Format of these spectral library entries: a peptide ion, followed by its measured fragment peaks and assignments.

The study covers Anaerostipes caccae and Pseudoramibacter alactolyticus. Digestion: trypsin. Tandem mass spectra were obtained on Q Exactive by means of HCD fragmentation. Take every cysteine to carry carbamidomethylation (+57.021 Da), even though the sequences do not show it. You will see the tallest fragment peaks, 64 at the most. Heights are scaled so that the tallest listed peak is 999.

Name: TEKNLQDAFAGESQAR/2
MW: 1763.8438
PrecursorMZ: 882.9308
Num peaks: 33
128.08 105
129.10 825
147.11 102
169.79 99
175.12 173 y1+
184.90 117
202.96 128
230.08 324
240.13 126
281.22 141
282.34 123
288.35 134
361.12 245
423.26 191
455.22 178 b4-H2O+
460.19 290
461.25 205 y4+
473.24 346 b4+
487.47 152
586.32 186 b5+
647.31 459 y6+
718.35 483 y7+
718.55 155
767.89 450 y14++
829.43 196
864.41 219
865.41 742 y8+
936.46 999 y9+
1051.48 861 y10+
1092.86 170
1179.54 979 y11+
1292.62 762 y12+
1406.66 599 y13+
Probability correct: 0.99